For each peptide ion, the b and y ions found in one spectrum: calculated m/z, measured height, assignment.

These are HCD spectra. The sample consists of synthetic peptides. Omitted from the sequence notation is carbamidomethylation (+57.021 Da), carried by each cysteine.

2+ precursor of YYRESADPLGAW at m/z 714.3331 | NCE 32
205.097 : 60% <y1>; 276.134 : 15% <y2>;
333.156 : 3% <y3>; 443.190 : 4% <b7 2+>;
483.235 : 3% <b3>; 491.717 : 9% <b8 2+>;
543.293 : 8% <y5>; 548.259 : 3% <b9 2+>;
576.770 : 10% <b10 2+>; 612.278 : 6% <b4>;
612.288 : 6% <b11 2+>; 770.347 : 6% <b6>;
885.374 : 100% <b7>; 982.427 : 7% <b8>;
1095.510 : 19% <b9>; 1101.532 : 3% <y10>;
1152.532 : 25% <b10>; 1223.569 : 27% <b11>

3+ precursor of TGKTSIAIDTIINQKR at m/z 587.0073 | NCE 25
159.076 : 8% <b2>; 175.119 : 20% <y1>;
273.161 : 9% <y4 2+>; 287.171 : 36% <b3>;
294.671 : 1% <b6 2+>; 303.214 : 10% <y2>;
329.703 : 33% <y5 2+>; 386.245 : 19% <y6 2+>;
386.732 : 11% <b8 2+>; 388.219 : 24% <b4>;
431.272 : 10% <y3>; 436.769 : 53% <y7 2+>;
444.245 : 28% <b9 2+>; 475.251 : 6% <b5>;
494.283 : 31% <y8 2+>; 494.769 : 55% <b10 2+>;
545.315 : 62% <y4>; 550.825 : 22% <y9 2+>;
586.343 : 77% <y10 2+>; 588.335 : 18% <b6>;
607.853 : 2% <b12 2+>; 642.885 : 17% <y11 2+>;
658.399 : 91% <y5>; 659.372 : 51% <b7>;
686.401 : 43% <y12 2+>; 728.904 : 2% <b14 2+>;
736.925 : 100% <y13 2+>; 771.484 : 17% <y6>;
772.456 : 14% <b8>; 792.951 : 2% <b15 2+>;
800.973 : 10% <y14 2+>; 829.483 : 3% <y15 2+>;
872.531 : 16% <y7>; 887.483 : 14% <b9>;
987.558 : 24% <y8>; 988.531 : 23% <b10>;
1100.642 : 4% <y9>; 1101.615 : 9% <b11>;
1171.679 : 3% <y10>; 1214.699 : 1% <b12>

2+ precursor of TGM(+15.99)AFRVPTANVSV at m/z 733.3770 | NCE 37
118.086 : 26% <y1>; 159.076 : 22% <b2>;
205.118 : 100% <y2>; 304.187 : 8% <y3>;
306.112 : 36% <b3>; 377.149 : 14% <b4>;
390.197 : 16% <b7 2+>; 438.723 : 12% <b8 2+>;
489.247 : 21% <b9 2+>; 524.217 : 5% <b5>;
524.766 : 19% <b10 2+>; 581.787 : 14% <b11 2+>;
590.314 : 2% <y6>; 631.322 : 5% <b12 2+>;
680.318 : 50% <b6>; 779.387 : 56% <b7>;
786.436 : 20% <y8>; 876.440 : 3% <b8>;
942.537 : 7% <y9>; 977.487 : 14% <b9>;
1048.524 : 41% <b10>; 1089.605 : 9% <y10>;
1160.642 : 9% <y11>; 1162.567 : 69% <b11>;
1261.636 : 3% <b12>

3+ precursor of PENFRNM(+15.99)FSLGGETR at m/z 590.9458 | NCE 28
175.119 : 10% <y1>; 227.103 : 31% <b2>;
276.167 : 31% <y2>; 316.672 : 2% <y6 2+>;
341.146 : 7% <b3>; 360.188 : 2% <y7 2+>;
453.200 : 21% <b7 2+>; 462.231 : 12% <y4>;
519.252 : 78% <y5>; 526.735 : 10% <b8 2+>;
570.251 : 23% <b9 2+>; 626.793 : 4% <b10 2+>;
632.336 : 35% <y6>; 642.312 : 8% <y11 2+>;
644.315 : 3% <b5>; 655.303 : 2% <b11 2+>;
715.846 : 16% <y12 2+>; 719.368 : 38% <y7>;
748.335 : 7% <b13 2+>; 758.358 : 3% <b6>;
772.867 : 100% <y13 2+>; 837.389 : 77% <y14 2+>;
866.437 : 15% <y8>; 905.393 : 3% <b7>;
1052.462 : 2% <b8>

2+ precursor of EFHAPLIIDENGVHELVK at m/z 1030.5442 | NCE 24
414.177 : 50% <b3>; 485.214 : 93% <b4>;
488.308 : 7% <y4>; 625.367 : 11% <y5>;
788.441 : 6% <y14 2+>; 808.435 : 16% <b7>;
892.489 : 34% <y16 2+>; 907.957 : 16% <b16 2+>;
921.519 : 13% <b8>; 957.491 : 20% <b17 2+>;
1024.542 : 14% <y9>; 1139.569 : 11% <y10>;
1165.589 : 6% <b10>; 1252.653 : 15% <y11>;
1365.737 : 9% <y12>; 1575.874 : 100% <y14>;
1646.911 : 19% <y15>

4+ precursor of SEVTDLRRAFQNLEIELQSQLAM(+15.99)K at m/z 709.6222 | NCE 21
147.113 : 6% <y1>; 217.082 : 2% <b2>;
294.148 : 8% <y2>; 303.668 : 2% <y5 2+>;
347.184 : 7% <y6 2+>; 365.185 : 14% <y3>;
411.213 : 9% <y7 2+>; 467.755 : 14% <y8 2+>;
473.244 : 1% <b12 3+>; 478.269 : 13% <y4>;
510.939 : 1% <b13 3+>; 532.276 : 2% <y9 2+>;
553.953 : 11% <b14 3+>; 588.312 : 1% <b10 2+>;
588.818 : 3% <y10 2+>; 591.648 : 6% <b15 3+>;
606.328 : 12% <y5>; 634.662 : 27% <b16 3+>;
652.341 : 1% <b11 2+>; 653.340 : 1% <y11 2+>;
672.357 : 13% <b17 3+>; 693.360 : 52% <y6>;
709.363 : 38% <b12 2+>; 709.882 : 42% <y12 2+>;
715.043 : 8% <b18 3+>; 744.054 : 11% <b19 3+>;
765.905 : 6% <b13 2+>; 766.903 : 2% <y13 2+>;
786.740 : 3% <b20 3+>; 821.419 : 28% <y7>;
824.434 : 11% <b21 3+>; 830.426 : 40% <b14 2+>;
830.932 : 34% <y14 2+>; 848.114 : 4% <b22 3+>;
886.968 : 33% <b15 2+>; 897.125 : 5% <b23 3+>;
934.503 : 10% <y8>; 951.489 : 100% <b16 2+>;
1008.031 : 25% <b17 2+>; 1063.545 : 4% <y9>;
1072.061 : 10% <b18 2+>; 1115.577 : 2% <b19 2+>;
1176.629 : 1% <y10>; 1179.606 : 4% <b20 2+>;
1271.667 : 1% <b22 2+>; 1305.672 : 1% <y11>

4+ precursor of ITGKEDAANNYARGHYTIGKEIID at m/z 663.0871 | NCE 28
134.045 : 68% <y1>; 215.139 : 44% <b2>;
247.129 : 48% <y2>; 358.185 : 7% <b7 2+>;
507.746 : 10% <b10 2+>; 526.287 : 11% <y9 2+>;
533.594 : 39% <b15 3+>; 583.969 : 8% <y15 3+>;
587.948 : 32% <b16 3+>; 594.817 : 48% <y10 2+>;
621.631 : 71% <b17 3+>; 623.327 : 90% <y11 2+>;
644.325 : 23% <b6>; 645.662 : 11% <y17 3+>;
659.326 : 76% <b18 3+>; 674.372 : 54% <y6>;
715.362 : 23% <b7>; 721.031 : 21% <b20 3+>;
731.358 : 21% <b14 2+>; 736.896 : 41% <y13 2+>;
764.045 : 79% <b21 3+>; 786.399 : 30% <b8>;
799.887 : 87% <b15 2+>; 801.740 : 93% <b22 3+>;
812.403 : 100% <y22 3+>; 818.428 : 20% <y14 2+>;
839.435 : 22% <b23 3+>; 846.086 : 57% <y23 3+>;
875.450 : 18% <y15 2+>; 881.419 : 14% <b16 2+>;
888.504 : 34% <y8>; 932.471 : 20% <y16 2+>

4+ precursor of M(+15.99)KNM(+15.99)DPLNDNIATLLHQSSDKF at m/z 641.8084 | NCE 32
166.086 : 100% <y1>; 276.138 : 25% <b2>;
294.181 : 16% <y2>; 326.625 : 29% <b5 2+>;
375.151 : 57% <b6 2+>; 424.698 : 21% <y7 2+>;
537.216 : 15% <b4>; 588.306 : 25% <y10 2+>;
623.825 : 96% <y11 2+>; 652.243 : 78% <b5>;
680.367 : 23% <y12 2+>; 737.388 : 19% <y13 2+>;
749.296 : 17% <b6>; 794.902 : 21% <y14 2+>;
800.383 : 18% <b21 3+>; 848.390 : 54% <y7>;
851.923 : 37% <y15 2+>; 862.380 : 14% <b7>;
956.992 : 14% <y17 2+>; 961.474 : 32% <y8>;
1246.643 : 33% <y11>

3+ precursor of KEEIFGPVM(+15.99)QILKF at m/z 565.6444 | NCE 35
166.086 : 55% <y1>; 258.145 : 8% <b2>;
294.181 : 66% <y2>; 324.174 : 2% <b5 2+>;
352.684 : 7% <b6 2+>; 387.187 : 8% <b3>;
398.225 : 7% <y6 2+>; 401.211 : 12% <b7 2+>;
407.265 : 24% <y3>; 450.745 : 6% <b8 2+>;
496.286 : 18% <y8 2+>; 500.271 : 36% <b4>;
520.349 : 11% <y4>; 524.263 : 8% <b9 2+>;
524.797 : 5% <y9 2+>; 588.292 : 7% <b10 2+>;
598.331 : 2% <y10 2+>; 644.834 : 4% <b11 2+>;
647.340 : 14% <b5>; 704.361 : 100% <b6>;
795.443 : 30% <y6>; 801.414 : 2% <b7>;
894.512 : 7% <y7>; 900.483 : 27% <b8>;
991.565 : 3% <y8>; 1047.518 : 4% <b9>;
1175.577 : 5% <b10>; 1288.661 : 1% <b11>

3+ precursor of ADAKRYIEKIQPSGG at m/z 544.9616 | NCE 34
133.061 : 52% <y2>; 187.071 : 34% <b2>;
220.093 : 28% <y3>; 258.108 : 5% <b3>;
271.656 : 3% <b5 2+>; 317.146 : 100% <y4>;
353.188 : 1% <b6 2+>; 409.730 : 4% <b7 2+>;
445.204 : 5% <y5>; 474.251 : 13% <b8 2+>;
538.298 : 24% <b9 2+>; 542.305 : 6% <b5>;
594.840 : 27% <b10 2+>; 624.341 : 10% <y11 2+>;
658.870 : 46% <b11 2+>; 686.383 : 9% <y7>;
688.388 : 12% <y12 2+>; 705.368 : 4% <b6>;
707.396 : 6% <b12 2+>; 723.907 : 26% <y13 2+>;
750.912 : 6% <b13 2+>; 779.423 : 2% <b14 2+>;
781.420 : 16% <y14 2+>; 815.426 : 6% <y8>;
818.452 : 7% <b7>; 947.495 : 11% <b8>;
1075.589 : 5% <b9>; 1188.674 : 2% <b10>;
1247.674 : 1% <y11>

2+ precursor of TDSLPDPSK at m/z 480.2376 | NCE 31
147.113 : 18% <y1>; 217.082 : 35% <b2>;
234.145 : 6% <y2>; 304.114 : 37% <b3>;
331.198 : 84% <y3>; 417.198 : 4% <b4>;
446.225 : 5% <y4>; 543.277 : 100% <y5>;
656.361 : 6% <y6>; 743.393 : 26% <y7>;
858.420 : 6% <y8>

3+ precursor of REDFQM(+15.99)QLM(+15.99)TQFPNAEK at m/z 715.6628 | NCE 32
147.113 : 16% <y1>; 276.155 : 7% <y2>;
279.648 : 3% <y5 2+>; 286.151 : 2% <b2>;
338.656 : 16% <b5 2+>; 347.193 : 10% <y3>;
353.182 : 2% <y6 2+>; 401.178 : 20% <b3>;
412.174 : 68% <b6 2+>; 461.235 : 6% <y4>;
476.203 : 24% <b7 2+>; 532.745 : 21% <b8 2+>;
541.253 : 9% <y9 2+>; 548.246 : 22% <b4>;
558.288 : 100% <y5>; 606.263 : 7% <b9 2+>;
656.787 : 7% <b10 2+>; 676.305 : 73% <b5>;
705.357 : 55% <y6>; 794.350 : 2% <b12 2+>;
823.340 : 29% <b6>; 833.415 : 16% <y7>;
934.463 : 48% <y8>; 951.399 : 54% <b7>;
1064.483 : 30% <b8>; 1081.498 : 35% <y9>;
1194.582 : 5% <y10>; 1211.518 : 6% <b9>

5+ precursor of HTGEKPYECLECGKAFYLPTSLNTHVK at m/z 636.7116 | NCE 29
147.113 : 23% <y1>; 239.114 : 30% <b2>;
246.181 : 14% <y2>; 299.669 : 5% <y5 2+>;
356.211 : 18% <y6 2+>; 383.240 : 18% <y3>;
399.727 : 17% <y7 2+>; 407.198 : 8% <b7 2+>;
425.178 : 9% <b4>; 450.251 : 3% <y8 2+>;
471.719 : 9% <b8 2+>; 484.288 : 24% <y4>;
498.777 : 100% <y9 2+>; 551.735 : 13% <b9 2+>;
553.273 : 19% <b5>; 555.319 : 5% <y10 2+>;
559.310 : 7% <y15 3+>; 587.596 : 16% <b15 3+>;
598.331 : 81% <y5>; 608.277 : 23% <b10 2+>;
636.619 : 56% <b16 3+>; 672.798 : 30% <b11 2+>;
690.973 : 75% <b17 3+>; 711.415 : 38% <y6>;
728.668 : 52% <b18 3+>; 752.813 : 16% <b12 2+>;
781.324 : 13% <b13 2+>; 798.447 : 91% <y7>;
813.389 : 6% <b7>; 845.372 : 19% <b14 2+>;
880.890 : 11% <b15 2+>; 899.495 : 47% <y8>;
954.424 : 15% <b16 2+>; 996.547 : 58% <y9>;
1035.956 : 22% <b17 2+>; 1092.498 : 12% <b18 2+>;
1344.589 : 4% <b11>